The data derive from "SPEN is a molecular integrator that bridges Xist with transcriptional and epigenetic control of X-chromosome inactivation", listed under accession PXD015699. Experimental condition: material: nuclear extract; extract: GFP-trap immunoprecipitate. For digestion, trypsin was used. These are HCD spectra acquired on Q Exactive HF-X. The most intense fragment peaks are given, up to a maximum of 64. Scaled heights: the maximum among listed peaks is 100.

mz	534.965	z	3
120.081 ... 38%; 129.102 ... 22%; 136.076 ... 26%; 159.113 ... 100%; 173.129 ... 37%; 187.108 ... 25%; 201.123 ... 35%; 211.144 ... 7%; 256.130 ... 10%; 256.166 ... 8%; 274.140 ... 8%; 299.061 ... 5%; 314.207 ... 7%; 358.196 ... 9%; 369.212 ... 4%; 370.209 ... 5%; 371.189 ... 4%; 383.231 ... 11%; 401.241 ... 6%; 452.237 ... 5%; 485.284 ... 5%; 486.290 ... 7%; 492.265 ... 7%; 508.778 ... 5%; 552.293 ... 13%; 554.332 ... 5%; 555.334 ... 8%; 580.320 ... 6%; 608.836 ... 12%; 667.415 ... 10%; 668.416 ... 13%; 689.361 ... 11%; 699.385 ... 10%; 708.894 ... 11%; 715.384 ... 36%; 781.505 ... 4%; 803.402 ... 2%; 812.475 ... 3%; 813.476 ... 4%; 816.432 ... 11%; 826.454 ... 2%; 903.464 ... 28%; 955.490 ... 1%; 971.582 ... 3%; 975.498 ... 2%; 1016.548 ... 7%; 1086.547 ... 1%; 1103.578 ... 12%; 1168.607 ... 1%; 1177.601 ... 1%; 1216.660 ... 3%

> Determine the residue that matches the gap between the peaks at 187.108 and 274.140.
Spacing 87.032 -> serine (S), residue mass 87.032.

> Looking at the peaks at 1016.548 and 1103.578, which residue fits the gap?
A residue mass of 87.032, that of serine (S), matches the observed gap of 87.030.

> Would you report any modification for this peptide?
No reportable modification.

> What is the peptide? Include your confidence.
SVSLLSLSTPNSNRK
Confidence in the match: high, 99%

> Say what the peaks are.
159.113 a2, 173.129 SL-CO internal, 715.384 y6, 201.123 SL internal, 903.464 y8, 187.108 b2, 129.102 y1-H2O, 552.293 y10^2+, 1103.578 y10, 608.836 y11^2+, 816.432 y7, 708.894 y13^2+, 256.130 b3-H2O, 358.196 y6^2+, 274.140 b3, 1016.548 y9, 314.207 SLL internal, 401.241 SLLS internal, 508.778 y9^2+, 452.237 y8^2+, 369.212 b4-H2O, 1216.660 y11, 1086.547 y10-NH3

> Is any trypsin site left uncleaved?
The peptide has 1, after R14.

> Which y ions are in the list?
y6, y7, y8, y9, y10, y11 and y13.

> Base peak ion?
The ion a2 gives the peak at m/z 159.113; it corresponds to the first 2 residues (SV), charge 1+, minus CO.